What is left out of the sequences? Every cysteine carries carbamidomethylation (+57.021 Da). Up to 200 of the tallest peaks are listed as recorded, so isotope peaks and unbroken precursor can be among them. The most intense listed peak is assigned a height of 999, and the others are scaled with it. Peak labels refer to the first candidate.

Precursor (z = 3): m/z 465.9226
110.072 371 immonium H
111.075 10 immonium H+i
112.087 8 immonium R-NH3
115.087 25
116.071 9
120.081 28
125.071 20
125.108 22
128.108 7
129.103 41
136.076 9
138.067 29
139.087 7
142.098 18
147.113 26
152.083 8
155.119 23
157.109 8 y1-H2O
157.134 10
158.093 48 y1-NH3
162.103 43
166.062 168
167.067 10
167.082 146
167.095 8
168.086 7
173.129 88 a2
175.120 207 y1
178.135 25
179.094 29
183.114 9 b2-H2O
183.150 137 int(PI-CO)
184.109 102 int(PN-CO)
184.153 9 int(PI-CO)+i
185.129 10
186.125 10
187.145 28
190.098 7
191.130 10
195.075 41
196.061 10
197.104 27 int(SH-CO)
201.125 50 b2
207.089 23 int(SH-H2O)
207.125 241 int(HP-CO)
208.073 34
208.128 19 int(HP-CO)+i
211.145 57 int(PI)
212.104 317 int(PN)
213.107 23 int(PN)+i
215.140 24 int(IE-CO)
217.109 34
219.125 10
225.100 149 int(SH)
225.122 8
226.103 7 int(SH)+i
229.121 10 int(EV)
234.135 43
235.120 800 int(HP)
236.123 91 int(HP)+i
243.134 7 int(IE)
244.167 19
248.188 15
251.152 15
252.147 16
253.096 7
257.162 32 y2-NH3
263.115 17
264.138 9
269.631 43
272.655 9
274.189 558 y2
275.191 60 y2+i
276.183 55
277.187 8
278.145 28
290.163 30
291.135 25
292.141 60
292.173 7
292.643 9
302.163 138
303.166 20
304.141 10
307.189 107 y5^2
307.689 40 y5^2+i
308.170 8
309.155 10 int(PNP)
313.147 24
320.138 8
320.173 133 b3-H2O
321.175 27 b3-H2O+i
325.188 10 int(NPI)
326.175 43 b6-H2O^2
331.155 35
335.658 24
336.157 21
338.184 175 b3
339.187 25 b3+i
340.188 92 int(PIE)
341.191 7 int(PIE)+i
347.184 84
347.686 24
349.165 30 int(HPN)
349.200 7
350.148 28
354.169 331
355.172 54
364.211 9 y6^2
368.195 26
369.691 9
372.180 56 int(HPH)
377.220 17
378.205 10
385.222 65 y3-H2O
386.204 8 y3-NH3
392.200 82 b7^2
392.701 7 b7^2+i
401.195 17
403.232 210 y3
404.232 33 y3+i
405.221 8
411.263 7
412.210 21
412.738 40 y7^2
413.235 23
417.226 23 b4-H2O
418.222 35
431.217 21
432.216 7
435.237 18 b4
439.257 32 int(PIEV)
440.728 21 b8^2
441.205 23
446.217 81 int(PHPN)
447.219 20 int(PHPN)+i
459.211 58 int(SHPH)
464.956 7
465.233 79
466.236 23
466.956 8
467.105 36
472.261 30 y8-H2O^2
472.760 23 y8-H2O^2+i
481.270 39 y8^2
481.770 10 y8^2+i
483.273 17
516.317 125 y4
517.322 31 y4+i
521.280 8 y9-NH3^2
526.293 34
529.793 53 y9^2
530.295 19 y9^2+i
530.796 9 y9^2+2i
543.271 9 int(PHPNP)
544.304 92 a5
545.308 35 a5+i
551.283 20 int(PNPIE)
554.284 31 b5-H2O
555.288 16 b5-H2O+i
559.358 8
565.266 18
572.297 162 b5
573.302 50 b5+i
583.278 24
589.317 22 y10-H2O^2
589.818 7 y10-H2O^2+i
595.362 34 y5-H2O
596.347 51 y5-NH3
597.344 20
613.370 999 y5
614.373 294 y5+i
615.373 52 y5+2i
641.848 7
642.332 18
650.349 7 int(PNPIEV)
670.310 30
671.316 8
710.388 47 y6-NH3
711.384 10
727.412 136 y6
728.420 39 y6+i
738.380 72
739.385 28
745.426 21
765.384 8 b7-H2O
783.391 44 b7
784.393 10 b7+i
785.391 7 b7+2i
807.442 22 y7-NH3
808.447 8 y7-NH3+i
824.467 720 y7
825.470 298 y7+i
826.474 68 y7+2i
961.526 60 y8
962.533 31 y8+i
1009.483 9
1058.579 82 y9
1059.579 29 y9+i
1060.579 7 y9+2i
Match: LSHPHPNPIEVR [99%]
Cleavages seen: 10 of 11
Source protein: WD repeat and FYVE domain-containing protein 3 (WDFY3, Q8IZQ1)
Residues: 3364-3375
Observed mass: 1394.746 Da
Stretches of unproven order: L1-S2

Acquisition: The sample originates from Homo sapiens. Fragmentation was done with HCD.